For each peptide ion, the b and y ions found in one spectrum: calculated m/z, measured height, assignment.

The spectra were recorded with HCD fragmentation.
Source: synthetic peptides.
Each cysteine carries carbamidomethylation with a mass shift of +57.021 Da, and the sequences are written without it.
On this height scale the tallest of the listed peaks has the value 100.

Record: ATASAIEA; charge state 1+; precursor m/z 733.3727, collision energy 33
<pre>
173.092 [41] (b2)
219.098 [19] (y2)
244.129 [19] (b3)
331.161 [53] (b4)
332.182 [17] (y3)
402.198 [100] (b5)
515.282 [25] (b6)
</pre>

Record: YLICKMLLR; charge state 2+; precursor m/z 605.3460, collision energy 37
<pre>
175.119 [23] (y1)
277.155 [50] (b2)
288.203 [7] (y2)
330.715 [2] (y5(2+))
390.239 [3] (b3)
401.287 [12] (y3)
410.730 [27] (y6(2+))
467.272 [12] (y7(2+))
523.814 [8] (y8(2+))
532.328 [34] (y4)
660.423 [42] (y5)
820.453 [100] (y6)
933.537 [73] (y7)
1046.621 [8] (y8)
</pre>

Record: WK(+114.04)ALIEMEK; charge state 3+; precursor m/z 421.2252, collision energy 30
<pre>
147.113 [46] (y1)
250.634 [3] (b3(2+))
276.155 [37] (y2)
325.165 [8] (y5(2+))
407.196 [55] (y3)
429.224 [12] (b2)
500.262 [25] (b3)
536.238 [100] (y4)
613.346 [49] (b4)
649.323 [43] (y5)
726.430 [7] (b5)
762.407 [9] (y6)
833.444 [13] (y7)
</pre>

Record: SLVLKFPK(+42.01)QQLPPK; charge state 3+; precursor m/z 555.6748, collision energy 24
<pre>
201.123 [22] (b2)
244.166 [2] (y2)
300.192 [5] (b3)
341.218 [11] (y3)
489.293 [5] (y8(2+))
562.827 [6] (y9(2+))
582.361 [2] (y5)
606.361 [1] (b10(2+))
626.874 [17] (y10(2+))
683.416 [43] (y11(2+))
688.439 [1] (b6)
710.420 [2] (y6)
732.951 [100] (y12(2+))
977.578 [10] (y8)
1124.646 [10] (y9)
</pre>

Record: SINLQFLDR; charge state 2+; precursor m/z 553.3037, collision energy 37
<pre>
175.119 [51] (y1)
201.123 [40] (b2)
290.146 [10] (y2)
315.166 [30] (b3)
403.230 [14] (y3)
428.250 [4] (b4)
550.298 [48] (y4)
678.357 [52] (y5)
791.441 [37] (y6)
905.484 [100] (y7)
</pre>

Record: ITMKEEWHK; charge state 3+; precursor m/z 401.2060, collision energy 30
<pre>
147.113 [44] (y1)
215.139 [15] (b2)
284.172 [35] (y2)
428.719 [62] (y6(2+))
470.251 [25] (y3)
494.239 [54] (y7(2+))
544.763 [100] (y8(2+))
599.294 [21] (y4)
728.336 [95] (y5)
856.431 [96] (y6)
987.472 [4] (y7)
</pre>

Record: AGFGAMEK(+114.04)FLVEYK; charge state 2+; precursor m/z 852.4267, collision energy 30
<pre>
129.066 [3] (b2)
147.113 [33] (y1)
276.134 [17] (b3)
310.176 [100] (y2)
333.156 [31] (b4)
404.193 [31] (b5)
439.219 [74] (y3)
535.233 [15] (b6)
538.287 [61] (y4)
585.314 [5] (y8(2+))
650.834 [17] (y9(2+))
651.371 [39] (y5)
664.276 [11] (b7)
686.352 [12] (y10(2+))
697.842 [3] (b12(2+))
714.863 [30] (y11(2+))
779.374 [7] (b13(2+))
788.397 [26] (y12(2+))
798.440 [54] (y6)
816.908 [13] (y13(2+))
906.414 [19] (b8)
1040.578 [47] (y7)
1053.482 [16] (b9)
1166.566 [18] (b10)
1169.620 [52] (y8)
1265.635 [18] (b11)
1300.661 [57] (y9)
1371.698 [18] (y10)
1394.677 [11] (b12)
1428.719 [23] (y11)
</pre>

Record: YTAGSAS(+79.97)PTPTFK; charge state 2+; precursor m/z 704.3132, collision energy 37
<pre>
147.113 [46] (y1)
265.118 [23] (b2)
294.181 [23] (y2)
492.282 [100] (y4)
593.329 [9] (y5)
690.382 [34] (y6)
</pre>

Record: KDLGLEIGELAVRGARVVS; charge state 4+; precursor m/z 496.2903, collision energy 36
<pre>
106.050 [3] (y1)
244.129 [4] (b2)
357.213 [3] (b3)
414.235 [8] (b4)
422.262 [2] (y8(2+))
457.780 [11] (y9(2+))
514.322 [20] (y10(2+))
527.319 [13] (b5)
578.844 [13] (y11(2+))
588.346 [1] (y6)
607.354 [100] (y12(2+))
656.361 [22] (b6)
663.896 [23] (y13(2+))
728.418 [3] (y14(2+))
</pre>